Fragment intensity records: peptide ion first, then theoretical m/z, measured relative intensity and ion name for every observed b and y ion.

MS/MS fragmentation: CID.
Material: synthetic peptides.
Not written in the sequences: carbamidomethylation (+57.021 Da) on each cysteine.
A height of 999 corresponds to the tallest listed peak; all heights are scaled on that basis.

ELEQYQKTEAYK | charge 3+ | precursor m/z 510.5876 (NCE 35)
147.113 9 y1
191.110 1 y3 2+
243.134 8 b2
255.632 2 y4 2+
306.155 21 y5 2+
310.176 47 y2
370.203 259 y6 2+
372.177 10 b3
381.213 197 y3
434.232 156 y7 2+
500.235 15 b4
510.256 13 y4
515.764 486 y8 2+
575.275 9 b9 2+
579.793 999 y9 2+
611.304 135 y5
644.314 316 y10 2+
663.298 4 b5
692.325 3 b11 2+
700.856 6 y11 2+
739.398 33 y6
791.357 7 b6
1030.520 1 y8

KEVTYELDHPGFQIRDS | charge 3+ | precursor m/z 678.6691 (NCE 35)
221.077 2 y2
258.145 14 b2
311.166 1 b5 2+
357.213 26 b3
377.178 28 y3
383.198 2 y6 2+
432.229 2 b7 2+
458.261 11 b4
460.235 348 y8 2+
490.262 39 y4
528.765 87 y9 2+
558.272 95 b9 2+
586.278 31 y10 2+
606.798 22 b10 2+
618.321 54 y5
621.324 19 b5
635.309 30 b11 2+
642.820 61 y11 2+
707.341 66 y12 2+
708.843 13 b12 2+
750.367 31 b6
765.389 68 y6
772.873 14 b13 2+
788.873 86 y13 2+
822.410 147 y7
829.415 22 b14 2+
839.397 357 y14 2+
863.451 16 b7
888.931 704 y15 2+
907.465 11 b15 2+
919.463 497 y8
953.453 999 y16 2+
964.979 7 b16 2+
978.478 142 b8
1056.522 57 y9
1115.537 161 b9
1171.549 19 y10
1269.611 1 b11
1284.633 9 y11
1413.676 4 y12
1416.679 2 b12
1576.739 1 y13
1657.822 1 b14
1677.787 1 y14

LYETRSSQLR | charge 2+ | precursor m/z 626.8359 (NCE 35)
175.119 7 y1
277.155 65 b2
288.203 30 y2
332.177 1 b5 2+
373.717 17 y6 2+
375.693 2 b6 2+
406.197 25 b3
416.262 39 y3
419.209 2 b7 2+
424.241 999 y7 2+
483.238 8 b8 2+
488.762 41 y8 2+
503.294 76 y4
507.245 12 b4
539.780 12 b9 2+
570.294 62 y9 2+
590.326 299 y5
663.346 71 b5
746.427 4 y6
750.378 19 b6
837.410 29 b7
847.474 6 y7
965.469 137 b8
976.517 11 y8
1078.553 194 b9
1139.580 1 y9

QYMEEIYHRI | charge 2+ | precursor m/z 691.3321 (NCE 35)
288.203 197 y2
292.129 75 b2
351.208 3 y5 2+
415.730 75 y6 2+
423.170 102 b3
425.262 360 y3
480.251 54 y7 2+
545.771 173 y8 2+
547.734 14 b8 2+
552.212 32 b4
588.325 533 y4
625.785 999 b9 2+
627.303 836 y9 2+
681.255 24 b5
701.409 180 y5
794.339 72 b6
830.452 194 y6
957.402 47 b7
959.495 133 y7
1090.535 209 y8
1094.461 98 b8
1253.598 2 y9

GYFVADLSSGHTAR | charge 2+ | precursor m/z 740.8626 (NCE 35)
221.092 19 b2
246.156 34 y2
347.204 104 y3
358.178 10 y7 2+
368.160 324 b3
414.720 29 y8 2+
467.229 123 b4
472.233 42 y9 2+
484.263 150 y4
507.752 131 y10 2+
538.266 90 b5
541.284 316 y5
557.286 194 y11 2+
618.288 23 b12 2+
628.316 485 y6
630.820 438 y12 2+
653.293 126 b6
712.352 65 y13 2+
715.348 798 y7
766.377 150 b7
828.432 604 y8
853.409 98 b8
940.441 28 b9
943.459 814 y9
997.463 67 b10
1014.496 999 y10
1113.565 191 y11
1134.521 101 b11
1235.569 68 b12
1260.633 39 y12
1306.606 73 b13

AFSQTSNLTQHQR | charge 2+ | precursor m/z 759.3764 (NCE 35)
219.113 12 b2
303.178 169 y2
306.145 18 b3
391.717 3 y6 2+
434.203 17 b4
440.236 468 y3
492.254 19 y8 2+
535.251 65 b5
542.778 99 y9 2+
568.295 351 y4
606.808 117 y10 2+
608.291 5 b11 2+
622.283 20 b6
650.324 999 y11 2+
669.343 645 y5
672.321 10 b12 2+
723.858 87 y12 2+
736.326 35 b7
782.427 267 y6
849.410 143 b8
896.470 319 y7
950.458 66 b9
983.502 569 y8
1078.516 66 b10
1084.549 427 y9
1212.608 55 y10
1215.575 219 b11
1299.640 79 y11
1343.634 134 b12
1446.708 2 y12

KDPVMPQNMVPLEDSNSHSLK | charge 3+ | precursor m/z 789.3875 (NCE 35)
244.129 29 b2
260.197 41 y2
286.149 39 b5 2+
286.164 39 y5 2+
341.182 24 b3
343.185 27 y6 2+
347.229 46 y3
398.705 23 b7 2+
440.250 137 b4
444.215 44 y8 2+
484.288 61 y4
521.246 249 b9 2+
565.278 32 y10 2+
570.781 274 b10 2+
571.291 345 b5
571.320 345 y5
613.804 999 y11 2+
619.307 76 b11 2+
663.338 144 y12 2+
668.344 180 b6
685.363 96 y6
728.859 244 y13 2+
740.370 236 b13 2+
772.395 529 y7
796.402 22 b7
841.400 401 b15 2+
849.909 49 y15 2+
887.422 147 y8
898.421 430 b16 2+
898.436 430 y16 2+
910.445 99 b8
941.937 41 b17 2+
963.956 180 y17 2+
1010.467 158 b18 2+
1013.490 97 y18 2+
1016.464 165 y9
1041.486 280 b9
1053.983 103 b19 2+
1062.017 423 y19 2+
1110.525 187 b20 2+
1119.530 376 y20 2+
1129.548 68 y10
1140.554 483 b10
1226.601 975 y11
1237.607 4 b11
1325.670 35 y12
1350.691 24 b12
1456.710 10 y13
1479.733 12 b13
1594.760 15 b14
1795.835 3 b16
1795.864 3 y16

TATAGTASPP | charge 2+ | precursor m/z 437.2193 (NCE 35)
173.092 121 b2
213.123 999 y2
274.140 43 b3
300.155 452 y3
345.177 82 b4
371.193 223 y4
402.198 77 b5
503.246 16 b6
529.262 82 y6
574.283 279 b7
600.299 43 y7
661.315 433 b8
701.346 101 y8
758.368 60 b9